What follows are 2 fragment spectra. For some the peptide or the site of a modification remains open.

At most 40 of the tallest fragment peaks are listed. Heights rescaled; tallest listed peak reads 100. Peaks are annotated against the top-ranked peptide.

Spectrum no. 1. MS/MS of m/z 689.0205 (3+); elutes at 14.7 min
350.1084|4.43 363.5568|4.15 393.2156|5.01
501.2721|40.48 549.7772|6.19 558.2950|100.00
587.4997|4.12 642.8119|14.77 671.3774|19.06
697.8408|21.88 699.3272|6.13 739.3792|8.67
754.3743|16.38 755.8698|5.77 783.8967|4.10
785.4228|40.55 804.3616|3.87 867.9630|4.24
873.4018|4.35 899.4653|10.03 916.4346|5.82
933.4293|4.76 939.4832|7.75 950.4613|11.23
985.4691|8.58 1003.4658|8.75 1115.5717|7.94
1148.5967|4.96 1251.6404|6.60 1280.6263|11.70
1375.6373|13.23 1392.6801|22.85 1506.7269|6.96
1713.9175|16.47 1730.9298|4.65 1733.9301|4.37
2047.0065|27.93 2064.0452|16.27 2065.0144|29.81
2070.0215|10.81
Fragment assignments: 671.3774 y6, 785.4228 y7, 393.2156 y7++, 899.4653 y8, 501.2721 b8++, 950.4613 b16-NH3++
Putative peptide: NM(+15.99)QELIKKYNNPAELNK picked at isotope +2 [toss-up] / N(+0.98)M(+15.99)QELIKKYNNPAELNK picked at isotope +1 [long shot]
Either deamidation, or the instrument picked a heavier isotope.

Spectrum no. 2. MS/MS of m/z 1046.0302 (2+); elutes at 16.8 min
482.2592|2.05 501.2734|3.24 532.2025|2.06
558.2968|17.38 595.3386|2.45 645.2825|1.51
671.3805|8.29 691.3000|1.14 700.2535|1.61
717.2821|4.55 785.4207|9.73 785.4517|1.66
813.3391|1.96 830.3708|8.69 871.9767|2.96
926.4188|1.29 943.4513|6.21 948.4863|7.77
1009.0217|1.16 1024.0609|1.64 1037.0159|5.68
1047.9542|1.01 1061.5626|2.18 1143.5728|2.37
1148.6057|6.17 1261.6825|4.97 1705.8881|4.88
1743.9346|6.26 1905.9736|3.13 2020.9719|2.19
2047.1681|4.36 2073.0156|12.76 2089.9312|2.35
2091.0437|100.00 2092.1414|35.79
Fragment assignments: 671.3805 y6, 785.4207 y8, 558.2968 b5
Putative peptide: AETQKFERNSLGGLPENAK picked at isotope +2 [toss-up] / AETQKFERN(+0.98)SLGGLPENAK picked at isotope +1 [long shot]
Either deamidation, or the instrument picked a heavier isotope.

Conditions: Cleaved with trypsin. Peptides were fragmented with CID and the spectra were recorded on timsTOF Pro.